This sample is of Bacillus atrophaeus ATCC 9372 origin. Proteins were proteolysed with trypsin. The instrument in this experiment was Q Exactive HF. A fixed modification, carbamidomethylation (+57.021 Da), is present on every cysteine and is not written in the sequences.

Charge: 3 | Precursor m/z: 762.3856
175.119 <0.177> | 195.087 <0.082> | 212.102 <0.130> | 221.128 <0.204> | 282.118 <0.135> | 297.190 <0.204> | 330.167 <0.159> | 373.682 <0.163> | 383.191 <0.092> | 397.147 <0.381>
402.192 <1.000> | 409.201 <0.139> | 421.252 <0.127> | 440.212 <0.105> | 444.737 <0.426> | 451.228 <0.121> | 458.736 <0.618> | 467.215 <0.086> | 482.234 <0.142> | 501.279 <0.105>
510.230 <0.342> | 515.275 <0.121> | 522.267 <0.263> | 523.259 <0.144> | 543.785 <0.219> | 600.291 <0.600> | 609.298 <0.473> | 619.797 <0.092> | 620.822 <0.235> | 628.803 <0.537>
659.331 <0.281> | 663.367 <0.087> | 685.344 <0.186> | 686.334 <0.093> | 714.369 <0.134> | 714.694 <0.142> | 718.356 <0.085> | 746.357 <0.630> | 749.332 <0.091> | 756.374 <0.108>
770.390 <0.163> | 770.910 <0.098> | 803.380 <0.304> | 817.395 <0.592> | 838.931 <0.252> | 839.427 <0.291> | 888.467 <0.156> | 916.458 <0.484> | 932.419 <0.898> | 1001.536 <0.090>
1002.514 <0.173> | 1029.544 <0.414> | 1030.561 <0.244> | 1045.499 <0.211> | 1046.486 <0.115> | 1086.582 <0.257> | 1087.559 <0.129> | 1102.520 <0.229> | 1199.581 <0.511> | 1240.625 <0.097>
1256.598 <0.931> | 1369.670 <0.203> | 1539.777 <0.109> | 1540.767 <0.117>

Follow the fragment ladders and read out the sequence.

The uncharged mass of the precursor at m/z 762.3856 (3+) is 2284.135 Da.

y ions: C-terminus first, starting mass water plus a proton (19.018):
y1 175.119: +156.101 = R
y3 451.228: +276.109 = a gap that could be E + F
y4 522.267: +71.039 = A
y5 659.331: +137.064 = H
y7 817.395: +158.064 = a gap that could be A + S, or G + T
y8 932.419: +115.024 = D
y9 1045.499: +113.080 = L/I
y10 1102.520: +57.021 = G
y11 1199.581: +97.061 = P
y12 1256.598: +57.017 = G
y13 1369.670: +113.072 = L/I
What remains between the final y ion and the whole peptide (MH+)? 915.47 = a stretch of undetermined residues

b ladder, read from the N-terminal end, beginning with a proton (1.007):
b 282.118: +281.111 = a stretch of undetermined residues
b 397.147: +115.029 = D
b 510.230: +113.083 = L/I
b 609.298: +99.068 = V
b 746.357: +137.059 = H
b 803.380: +57.023 = G
b 916.458: +113.078 = L/I
b 1029.544: +113.086 = L/I
b 1086.582: +57.038 = G

From these steps alone: [281.111 Da]DLVHGLLGPGLD[158.064 Da]HA[276.109 Da]R. Leu and Ile weigh the same, so both are written L.

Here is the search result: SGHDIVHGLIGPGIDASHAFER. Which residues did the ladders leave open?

- SGH: calculated 281.112, observed 281.111
- AS: calculated 158.069, observed 158.064
- FE: calculated 276.111, observed 276.109
Total: 2284.135 Da calculated, 2284.135 Da from the precursor.

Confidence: confident
Explained peaks: y1 = 175.119; GH internal = 195.087; GPG internal = 212.102; b3 = 282.118; y5++ = 330.167; b7++ = 373.682; PGID internal = 383.191; b4 = 397.147; b8++ = 402.192; y7++ = 409.201; HGLI internal = 421.252; y3 = 451.228; b9++ = 458.736; a5 = 482.234; b5 = 510.230; b10++ = 515.275; y4 = 522.267; y9++ = 523.259; b11++ = 543.785; y11++ = 600.291; b6 = 609.298; y12-H2O++ = 619.797; b13++ = 620.822; y12++ = 628.803; y5 = 659.331; y13++ = 685.344; y20+++ = 714.369; a7 = 718.356; b7 = 746.357; precursor-H2O+++ = 756.374; b16++ = 770.390; b8 = 803.380; y7 = 817.395; y16++ = 838.931; y16++ M+1 = 839.427; y17++ = 888.467; b9 = 916.458; y8 = 932.419; y19++ = 1002.514; b10 = 1029.544; y9 = 1045.499; b11 = 1086.582; y10 = 1102.520; y11 = 1199.581; b13 = 1240.625; y12 = 1256.598; y13 = 1369.670; b16 = 1539.777